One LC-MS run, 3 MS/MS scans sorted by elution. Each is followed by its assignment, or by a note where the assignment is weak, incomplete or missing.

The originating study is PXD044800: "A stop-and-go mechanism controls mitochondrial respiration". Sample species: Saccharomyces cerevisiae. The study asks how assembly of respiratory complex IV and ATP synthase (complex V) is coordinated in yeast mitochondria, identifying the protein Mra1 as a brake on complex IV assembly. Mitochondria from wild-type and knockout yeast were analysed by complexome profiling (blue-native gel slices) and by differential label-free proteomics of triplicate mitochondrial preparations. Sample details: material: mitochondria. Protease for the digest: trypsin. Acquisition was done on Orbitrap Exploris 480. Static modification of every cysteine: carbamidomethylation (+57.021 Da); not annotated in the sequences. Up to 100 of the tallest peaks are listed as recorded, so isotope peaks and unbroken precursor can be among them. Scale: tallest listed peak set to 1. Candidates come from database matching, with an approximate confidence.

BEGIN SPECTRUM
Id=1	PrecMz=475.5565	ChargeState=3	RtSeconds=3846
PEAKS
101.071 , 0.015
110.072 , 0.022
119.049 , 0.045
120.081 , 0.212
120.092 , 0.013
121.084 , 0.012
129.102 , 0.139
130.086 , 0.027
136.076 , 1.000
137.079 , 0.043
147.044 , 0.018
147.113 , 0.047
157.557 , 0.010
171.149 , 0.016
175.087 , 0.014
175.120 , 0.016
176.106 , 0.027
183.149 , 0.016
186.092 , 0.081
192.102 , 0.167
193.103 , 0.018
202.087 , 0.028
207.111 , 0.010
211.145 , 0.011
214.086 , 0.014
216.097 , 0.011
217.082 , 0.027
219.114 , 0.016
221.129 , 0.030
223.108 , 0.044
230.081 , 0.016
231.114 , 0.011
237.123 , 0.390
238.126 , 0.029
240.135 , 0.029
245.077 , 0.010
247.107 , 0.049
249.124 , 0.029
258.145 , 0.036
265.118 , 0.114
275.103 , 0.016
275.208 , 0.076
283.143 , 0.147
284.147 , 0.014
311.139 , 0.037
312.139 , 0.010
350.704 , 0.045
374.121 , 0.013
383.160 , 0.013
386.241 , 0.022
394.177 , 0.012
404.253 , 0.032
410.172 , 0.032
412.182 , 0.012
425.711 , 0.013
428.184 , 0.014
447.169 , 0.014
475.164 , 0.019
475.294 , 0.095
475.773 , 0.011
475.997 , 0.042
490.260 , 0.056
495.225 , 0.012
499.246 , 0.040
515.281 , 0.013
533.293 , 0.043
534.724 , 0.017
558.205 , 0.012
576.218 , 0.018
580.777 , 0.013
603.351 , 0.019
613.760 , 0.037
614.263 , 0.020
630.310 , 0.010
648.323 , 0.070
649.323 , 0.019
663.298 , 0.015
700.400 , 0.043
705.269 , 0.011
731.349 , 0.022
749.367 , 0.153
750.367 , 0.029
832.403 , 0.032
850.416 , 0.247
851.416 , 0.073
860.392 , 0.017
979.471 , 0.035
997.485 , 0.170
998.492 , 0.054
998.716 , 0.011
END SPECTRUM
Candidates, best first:
1. YTYFTTDEEKK (99%)
Modified residues: none
Formula: C65H93N13O23
Backbone bonds with an ion: 9 of 10
Protein's organism: Saccharomyces cerevisiae
Observed mass: 1423.648 Da
Peak annotations:
- 147.113: y1
- 275.208: y2
- 404.253: y3
- 533.293: y4
- 648.323: y5
- 749.367: y6
- 850.416: y7
- 425.711: y7²⁺
- 997.485: y8
- 499.246: y8²⁺
- 580.777: y9²⁺
- 265.118: b2
- 428.184: b3
- 129.102: y1-H2O
- 130.086: y1-NH3
- 386.241: y3-H2O
- 515.281: y4-H2O
- 258.145: y4-H2O²⁺
- 630.310: y5-H2O
- 832.403: y7-H2O
- 979.471: y8-H2O
- 247.107: b2-H2O
- 410.172: b3-H2O
- 237.123: a2
- 217.082: internal TD
- 221.129: internal FT-CO
- 231.114: internal FT-H2O
- 245.077: internal DE
- 249.124: internal FT
- 283.143: internal YF-CO
- 311.139: internal YF
- 374.121: internal DEE
- 447.169: internal TTDE
- 475.164: internal TDEE
- 120.081: immonium F
- 136.076: immonium Y
- 121.084: immonium F M+1
- 137.079: immonium Y M+1
- 238.126: a2 M+1
- 284.147: internal YF-CO M+1
- 649.323: y5 M+1
- 750.367: y6 M+1
- 851.416: y7 M+1
- 998.492: y8 M+1

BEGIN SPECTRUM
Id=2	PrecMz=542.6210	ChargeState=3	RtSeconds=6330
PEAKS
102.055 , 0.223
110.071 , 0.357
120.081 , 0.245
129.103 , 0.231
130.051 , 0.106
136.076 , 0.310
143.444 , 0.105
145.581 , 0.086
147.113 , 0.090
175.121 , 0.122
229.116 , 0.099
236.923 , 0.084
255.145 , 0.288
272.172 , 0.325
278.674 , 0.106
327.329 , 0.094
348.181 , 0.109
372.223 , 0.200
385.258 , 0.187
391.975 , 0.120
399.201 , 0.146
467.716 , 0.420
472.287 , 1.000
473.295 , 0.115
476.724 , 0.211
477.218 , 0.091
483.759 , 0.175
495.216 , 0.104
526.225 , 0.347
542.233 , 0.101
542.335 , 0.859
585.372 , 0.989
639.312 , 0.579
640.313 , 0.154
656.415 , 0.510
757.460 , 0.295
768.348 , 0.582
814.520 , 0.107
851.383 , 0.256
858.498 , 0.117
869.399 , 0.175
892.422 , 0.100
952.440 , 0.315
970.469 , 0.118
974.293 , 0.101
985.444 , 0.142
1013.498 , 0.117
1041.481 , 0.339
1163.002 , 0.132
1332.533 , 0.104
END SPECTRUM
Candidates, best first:
1. [Gln->pyro-Glu]-QREELETTALSLPR (99%)
Modified residues: cyclisation to pyroglutamate on the N-terminus
Formula: C69H116N20O25
Backbone bonds with an ion: 10 of 13
Protein's organism: Saccharomyces cerevisiae
Observed mass: 1624.841 Da
Peak annotations:
- 175.121: y1
- 272.172: y2
- 385.258: y3
- 472.287: y4
- 585.372: y5
- 656.415: y6
- 757.460: y7
- 858.498: y8
- 526.225: b4
- 639.312: b5
- 768.348: b6
- 869.399: b7
- 1041.481: b9
- 255.145: y2-NH3
- 851.383: b7-H2O
- 952.440: b8-H2O
- 476.724: b8-H2O²⁺
- 477.218: b8-NH3²⁺
- 102.055: immonium E
- 473.295: y4 M+1
- 640.313: b5 M+1

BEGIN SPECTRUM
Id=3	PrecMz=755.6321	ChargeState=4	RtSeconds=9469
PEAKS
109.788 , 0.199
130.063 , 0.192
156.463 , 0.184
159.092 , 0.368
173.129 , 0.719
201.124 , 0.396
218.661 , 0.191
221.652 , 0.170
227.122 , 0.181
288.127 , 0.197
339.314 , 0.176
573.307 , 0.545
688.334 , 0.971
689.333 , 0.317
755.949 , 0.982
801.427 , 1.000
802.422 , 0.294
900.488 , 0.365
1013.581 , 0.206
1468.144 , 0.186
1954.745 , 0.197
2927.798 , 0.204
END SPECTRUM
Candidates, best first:
1. SIETGEGIDWATGEALAFGTLVLDGQNVR (60%)
Observed mass: 3018.499 Da
Peak annotations:
- 573.307: y5
- 688.334: y6
- 801.427: y7
- 900.488: y8
- 1013.581: y9
- 201.124: b2
- 173.129: a2
- 159.092: immonium W
- 689.333: y6 M+1